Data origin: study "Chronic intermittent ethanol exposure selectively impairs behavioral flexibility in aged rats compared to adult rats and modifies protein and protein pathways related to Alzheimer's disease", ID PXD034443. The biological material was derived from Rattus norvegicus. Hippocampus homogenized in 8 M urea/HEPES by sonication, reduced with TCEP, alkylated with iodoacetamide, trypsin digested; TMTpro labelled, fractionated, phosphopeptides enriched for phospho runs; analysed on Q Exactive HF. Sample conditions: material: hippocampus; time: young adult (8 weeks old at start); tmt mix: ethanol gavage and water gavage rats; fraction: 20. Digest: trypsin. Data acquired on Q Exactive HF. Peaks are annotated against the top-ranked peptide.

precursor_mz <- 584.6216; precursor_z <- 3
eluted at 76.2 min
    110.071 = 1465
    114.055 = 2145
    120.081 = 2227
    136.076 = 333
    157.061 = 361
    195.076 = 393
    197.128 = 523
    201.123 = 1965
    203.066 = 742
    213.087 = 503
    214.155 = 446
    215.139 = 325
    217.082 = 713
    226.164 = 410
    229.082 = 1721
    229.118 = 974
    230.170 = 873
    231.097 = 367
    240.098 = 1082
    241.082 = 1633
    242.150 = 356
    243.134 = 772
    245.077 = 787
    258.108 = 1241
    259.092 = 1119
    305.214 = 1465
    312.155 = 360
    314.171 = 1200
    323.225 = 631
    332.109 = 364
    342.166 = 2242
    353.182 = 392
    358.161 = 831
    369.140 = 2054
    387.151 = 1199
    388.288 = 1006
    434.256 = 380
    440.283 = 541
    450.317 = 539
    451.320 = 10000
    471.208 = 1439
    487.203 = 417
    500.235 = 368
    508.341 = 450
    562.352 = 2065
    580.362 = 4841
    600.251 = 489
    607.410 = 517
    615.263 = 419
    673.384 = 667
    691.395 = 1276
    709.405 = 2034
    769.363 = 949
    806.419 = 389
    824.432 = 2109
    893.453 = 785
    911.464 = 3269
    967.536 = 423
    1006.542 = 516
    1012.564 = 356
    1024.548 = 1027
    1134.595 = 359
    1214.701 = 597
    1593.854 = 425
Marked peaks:
  114.055 b1
  201.123 internal LS
  203.066 internal SD
  214.155 internal QL-CO
  215.139 internal LE-CO
  217.082 internal DE-CO
  226.164 y1++
  229.082 b2
  229.118 internal DL
  231.097 internal EE-CO
  240.098 internal EQ-H2O
  241.082 internal EE-H2O
  242.150 internal QL
  243.134 internal LE
  245.077 internal DE
  258.108 internal EQ
  259.092 internal EE
  305.214 intact tag
  314.171 a3
  332.109 internal SDE
  342.166 b3
  358.161 internal DLE
  369.140 internal EEQ-H2O
  387.151 internal EEQ
  451.320 y1
  471.208 b4
  487.203 internal DLEE
  500.235 internal LEEQ
  562.352 y2-H2O
  580.362 y2
  600.251 b5
  691.395 y3-H2O
  709.405 y3
  806.419 y4-H2O
  824.432 y4
  893.453 y5-H2O
  911.464 y5
  1006.542 y6-H2O
  1024.548 y6
  1134.595 y7-H2O
Candidate sequences:
1) [Acetyl]-ADLEEQLSDEEK[TMTpro] (near certain, 99%)
Formula: C67[13C]7H119N15[15N]2O31
Theoretical neutral mass: 1750.8433 Da
Intensity explained: 79%
Bond coverage: 11 of 11
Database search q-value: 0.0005
Protein match: F-actin-capping protein subunit alpha-2 (Capza2, Q3T1K5)
Location: 2-13
Organism: Rattus norvegicus
Residues the ladder does not order: none